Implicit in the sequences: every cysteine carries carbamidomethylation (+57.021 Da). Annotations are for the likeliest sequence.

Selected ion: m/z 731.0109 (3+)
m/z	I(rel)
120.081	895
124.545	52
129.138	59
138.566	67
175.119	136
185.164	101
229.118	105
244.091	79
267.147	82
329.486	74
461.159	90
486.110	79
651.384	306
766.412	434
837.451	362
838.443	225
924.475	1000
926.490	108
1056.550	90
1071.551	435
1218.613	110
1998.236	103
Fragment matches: 175.119 -> y1 +R, 651.384 -> y5, 766.412 -> y6 +D, 837.451 -> y7 +A, 924.475 -> y8 +S, 1071.551 -> y9 +F, 1218.613 -> y10 +F, 229.118 -> b2 +VE, 120.081 -> imm. F
Hits:
1. VENESEVGEFFSADSYIIR - 0.90
Chemical formula: C97H143N23O35; Theoretical neutral mass: 2190.0117 Da; Mass error: -0.4 ppm; Explained intensity: 76%; Bonds covered: 8 of 18; Neutral mass: 2190.011 Da

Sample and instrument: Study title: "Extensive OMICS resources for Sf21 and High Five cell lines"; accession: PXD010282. Organisms in this study: Spodoptera frugiperda and Trichoplusia ni. Sample conditions: strain: High Five; material: cells; extract: tryptic peptides, high pH reversed-phase prefractionated; method: MaxQuant Andromeda peak list, HCD FTMS. Peptides were produced with trypsin as the protease. These are deconvoluted peaks, so an ion of higher charge, the precursor included, can appear at its 1+ m/z.